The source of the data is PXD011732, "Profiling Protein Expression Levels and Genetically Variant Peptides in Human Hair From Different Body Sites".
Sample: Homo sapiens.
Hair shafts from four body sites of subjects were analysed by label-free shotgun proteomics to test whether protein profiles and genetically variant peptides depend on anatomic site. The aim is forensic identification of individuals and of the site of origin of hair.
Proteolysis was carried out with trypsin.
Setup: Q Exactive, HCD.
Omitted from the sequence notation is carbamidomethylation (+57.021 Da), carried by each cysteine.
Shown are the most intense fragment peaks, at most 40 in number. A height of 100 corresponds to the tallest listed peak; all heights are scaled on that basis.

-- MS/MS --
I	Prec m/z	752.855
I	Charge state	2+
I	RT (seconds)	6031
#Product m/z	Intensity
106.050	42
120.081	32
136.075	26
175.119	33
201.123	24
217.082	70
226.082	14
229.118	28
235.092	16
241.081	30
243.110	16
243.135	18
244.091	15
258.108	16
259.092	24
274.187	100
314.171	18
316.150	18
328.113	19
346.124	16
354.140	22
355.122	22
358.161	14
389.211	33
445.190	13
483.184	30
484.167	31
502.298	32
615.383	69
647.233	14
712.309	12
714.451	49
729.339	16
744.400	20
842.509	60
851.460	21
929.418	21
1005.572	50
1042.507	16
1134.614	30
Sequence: SDLEANVEALVEES
Assignment confidence: high, 99%
Close rivals: -
PTMs: none
Chemical formula: C62H101N15O28
Calculated monoisotopic mass: 1503.6940 Da
Intensity explained: 24%
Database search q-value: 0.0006
Protein: Keratin, type II cuticular Hb5 (KRT85, P78386)
Protein positions: 240-253
Species: Homo sapiens
Measured neutral mass: 1503.695 Da
Order not shown by the fragments: S1-L3, A5-V7, E8-A9, V11-E12
Annotation: 106.05 -> y1; 217.08 -> y2-H2O; 235.09 -> y2; 314.17 -> internal-LEA; 316.15 -> b3; 346.12 -> y3-H2O; 358.16 -> internal-DLE; 445.19 -> b4; 712.31 -> b7-NH3; 729.34 -> b7; 929.42 -> b9; 1042.51 -> b10